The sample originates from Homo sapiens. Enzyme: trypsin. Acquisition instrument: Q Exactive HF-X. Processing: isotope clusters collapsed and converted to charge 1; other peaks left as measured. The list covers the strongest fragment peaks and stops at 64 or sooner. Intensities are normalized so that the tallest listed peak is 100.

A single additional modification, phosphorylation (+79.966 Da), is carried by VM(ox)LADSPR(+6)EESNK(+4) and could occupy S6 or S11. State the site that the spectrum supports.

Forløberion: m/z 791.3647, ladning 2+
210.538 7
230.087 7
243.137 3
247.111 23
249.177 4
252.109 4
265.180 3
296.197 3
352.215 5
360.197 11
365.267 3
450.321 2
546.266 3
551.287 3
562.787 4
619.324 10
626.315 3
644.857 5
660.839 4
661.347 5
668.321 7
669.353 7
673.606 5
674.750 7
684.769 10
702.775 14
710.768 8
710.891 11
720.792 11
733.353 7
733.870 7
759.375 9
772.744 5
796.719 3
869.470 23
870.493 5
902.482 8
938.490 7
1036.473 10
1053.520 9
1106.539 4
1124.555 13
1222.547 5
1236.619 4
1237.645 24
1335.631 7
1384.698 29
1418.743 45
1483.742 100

The position is S6, as in VM(ox)LADS(ph)PR(+6)EESNK(+4). Evidence: y3 at 352.215 and y7 at 869.470. Fits S6. Does not fit S11.

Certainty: high
Identified fragments: b2 247.111, y2 265.180, b3-CH4SO 296.197, y3 352.215, b3 360.197, b5 546.266, y10-H3PO4++ 562.787, y11-H3PO4++ 619.324, y11++ 668.321, precursor-CH4SO++ 759.375, y7 869.470, y8-H3PO4 938.490, y8 1036.473, y9-H3PO4 1053.520, y10-H3PO4 1124.555, y10 1222.547, y11-H3PO4 1237.645, y11 1335.631, y12-H3PO4 1384.698